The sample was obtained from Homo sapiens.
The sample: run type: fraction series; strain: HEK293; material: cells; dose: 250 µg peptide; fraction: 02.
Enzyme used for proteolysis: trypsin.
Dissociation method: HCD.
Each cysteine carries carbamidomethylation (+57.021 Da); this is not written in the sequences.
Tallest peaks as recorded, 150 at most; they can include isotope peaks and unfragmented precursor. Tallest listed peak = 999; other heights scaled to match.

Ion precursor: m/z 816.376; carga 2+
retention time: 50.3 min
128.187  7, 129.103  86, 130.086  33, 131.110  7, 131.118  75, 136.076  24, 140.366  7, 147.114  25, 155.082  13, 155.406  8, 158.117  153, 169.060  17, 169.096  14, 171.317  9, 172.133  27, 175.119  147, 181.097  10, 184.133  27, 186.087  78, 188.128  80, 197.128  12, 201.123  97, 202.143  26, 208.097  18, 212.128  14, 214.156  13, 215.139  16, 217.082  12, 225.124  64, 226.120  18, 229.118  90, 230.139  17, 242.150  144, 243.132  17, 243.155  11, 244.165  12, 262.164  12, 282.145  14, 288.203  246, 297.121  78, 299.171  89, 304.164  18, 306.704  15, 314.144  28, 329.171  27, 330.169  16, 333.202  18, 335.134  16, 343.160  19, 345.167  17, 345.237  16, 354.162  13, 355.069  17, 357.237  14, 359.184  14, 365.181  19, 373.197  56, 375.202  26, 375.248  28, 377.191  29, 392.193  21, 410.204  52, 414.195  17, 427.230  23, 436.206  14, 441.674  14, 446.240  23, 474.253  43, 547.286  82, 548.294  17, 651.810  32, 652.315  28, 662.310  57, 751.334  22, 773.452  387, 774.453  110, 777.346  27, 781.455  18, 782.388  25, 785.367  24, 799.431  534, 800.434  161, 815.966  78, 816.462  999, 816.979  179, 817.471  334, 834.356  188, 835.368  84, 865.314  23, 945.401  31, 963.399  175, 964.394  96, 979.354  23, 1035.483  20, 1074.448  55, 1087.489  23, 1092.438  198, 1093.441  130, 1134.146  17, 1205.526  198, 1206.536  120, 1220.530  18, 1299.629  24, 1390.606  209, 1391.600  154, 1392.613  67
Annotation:
mz,ion
1390.606,y13
1205.526,y11
1092.438,y10
834.356,y8
963.399,y9
1391.600,y13 13C
175.119,y1
242.150,b2
1093.441,y10 13C
1206.536,y11 13C
964.394,y9 13C
299.171,b3
547.286,y5
1392.613,y13 13C2
225.124,b2-NH3
662.310,y6
410.204,b4-NH3
945.401,y9-H2O
314.144,internal QGQ
777.346,y7
375.202,y3
446.240,y4
427.230,b4
751.334,y14-NH3^2
304.164,y2
548.294,y5 13C
282.145,b3-NH3
214.156,a2
243.155,b2 13C
Putative peptide: LQGQLEQ[+0.9840]GDDTAAER (very strong, 99%)
Modified residues: deamidation on Q7; Theoretical neutral mass: 1630.7435 Da; Intensity explained: 33%; Protein match: ATP-binding cassette sub-family F member 1 (ABCF1, Q8NE71); Observed mass: 1630.737 Da